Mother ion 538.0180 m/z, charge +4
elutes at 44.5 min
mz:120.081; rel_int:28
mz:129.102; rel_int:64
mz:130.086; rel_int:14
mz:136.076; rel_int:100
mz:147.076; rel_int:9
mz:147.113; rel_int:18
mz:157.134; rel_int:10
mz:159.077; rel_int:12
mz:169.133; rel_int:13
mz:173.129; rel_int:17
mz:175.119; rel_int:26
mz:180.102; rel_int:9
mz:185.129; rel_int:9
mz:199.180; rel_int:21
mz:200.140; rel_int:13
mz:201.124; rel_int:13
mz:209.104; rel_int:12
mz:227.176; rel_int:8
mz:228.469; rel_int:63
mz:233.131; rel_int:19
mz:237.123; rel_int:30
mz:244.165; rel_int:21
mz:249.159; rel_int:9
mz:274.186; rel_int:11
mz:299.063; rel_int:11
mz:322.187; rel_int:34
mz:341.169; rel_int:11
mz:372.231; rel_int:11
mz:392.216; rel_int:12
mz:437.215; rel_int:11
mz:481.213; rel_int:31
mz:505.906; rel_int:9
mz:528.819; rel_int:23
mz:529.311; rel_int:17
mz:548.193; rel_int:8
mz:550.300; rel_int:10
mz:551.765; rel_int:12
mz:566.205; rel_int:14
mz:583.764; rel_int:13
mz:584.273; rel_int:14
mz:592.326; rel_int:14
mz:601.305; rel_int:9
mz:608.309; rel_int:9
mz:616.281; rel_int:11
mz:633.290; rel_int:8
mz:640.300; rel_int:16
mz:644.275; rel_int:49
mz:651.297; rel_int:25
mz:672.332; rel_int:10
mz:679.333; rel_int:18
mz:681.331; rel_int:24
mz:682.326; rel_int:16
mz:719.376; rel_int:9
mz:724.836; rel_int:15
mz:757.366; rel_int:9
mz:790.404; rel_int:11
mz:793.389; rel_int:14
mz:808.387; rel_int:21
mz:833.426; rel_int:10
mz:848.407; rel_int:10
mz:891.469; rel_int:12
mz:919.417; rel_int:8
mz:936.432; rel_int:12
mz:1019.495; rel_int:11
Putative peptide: HATGNYIIIM(+15.99)DADLSHHPK - very strong
Monoisotopic mass: 2148.0422 Da; Precursor mass error: +0.3 ppm; Bond coverage: 10 of 18; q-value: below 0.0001; Protein match: Dolichol-phosphate mannosyltransferase subunit 1 (DPM1, O60762)
Peaks accounted for: {"y1-H2O": 129.10, "y1-NH3": 130.09, "imm(Y)": 136.08, "y1": 147.11, "b2": 209.10, "y2": 244.17, "b5": 481.21, "y10-CH4SO(2+)": 551.77, "y10(2+)": 583.76, "y11-CH4SO(2+)": 608.31, "a6": 616.28, "y11(2+)": 640.30, "b6": 644.28, "b7": 757.37, "y7": 833.43, "y9": 1019.50}

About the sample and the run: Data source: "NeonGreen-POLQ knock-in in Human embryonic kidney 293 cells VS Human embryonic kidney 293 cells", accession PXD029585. organism=Homo sapiens. Sample conditions: strain: HEK-293T; material: nuclear extract; extract: mNeonGreen-Trap immunoprecipitation. Proteins were proteolysed with trypsin. Instrument and fragmentation method: Orbitrap Exploris 480, HCD.